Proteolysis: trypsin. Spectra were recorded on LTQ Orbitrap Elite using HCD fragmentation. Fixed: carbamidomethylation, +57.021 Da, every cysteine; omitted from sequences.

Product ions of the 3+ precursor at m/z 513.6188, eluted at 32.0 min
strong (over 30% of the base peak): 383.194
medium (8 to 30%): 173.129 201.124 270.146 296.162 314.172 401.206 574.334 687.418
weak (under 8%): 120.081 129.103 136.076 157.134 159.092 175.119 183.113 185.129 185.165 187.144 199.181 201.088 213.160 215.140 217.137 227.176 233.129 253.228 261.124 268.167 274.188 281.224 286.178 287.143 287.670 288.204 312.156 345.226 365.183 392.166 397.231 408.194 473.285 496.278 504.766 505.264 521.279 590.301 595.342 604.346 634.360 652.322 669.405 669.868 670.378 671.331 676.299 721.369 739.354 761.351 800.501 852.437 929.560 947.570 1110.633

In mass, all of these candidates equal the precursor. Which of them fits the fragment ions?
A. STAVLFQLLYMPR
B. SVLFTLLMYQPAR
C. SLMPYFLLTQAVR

C
Matching the b and y ions to the spectrum gives 1 for A, 3 for B and 15 for C.

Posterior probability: 99%
Peak identities: 175.119 -> y1 +R, 274.188 -> y2 +V, 345.226 -> y3 +A, 473.285 -> y4 +Q, 574.334 -> y5 +T, 287.670 -> y5 2+, 687.418 -> y6 +L, 800.501 -> y7 +L, 947.570 -> y8 +F, 1110.633 -> y9 +Y, 604.346 -> y10 2+ +P, 669.868 -> y11 2+ +M, 201.124 -> b2 +SL, 739.354 -> b6, 852.437 -> b7 +L, 669.405 -> y6-H2O, 929.560 -> y8-H2O, 595.342 -> y10-H2O 2+, 183.113 -> b2-H2O, 173.129 -> a2, 392.166 -> internal-MPY, 408.194 -> internal-PYF, 521.279 -> internal-PYFL, 634.360 -> internal-PYFLL, 120.081 -> imm(F), 136.076 -> imm(Y)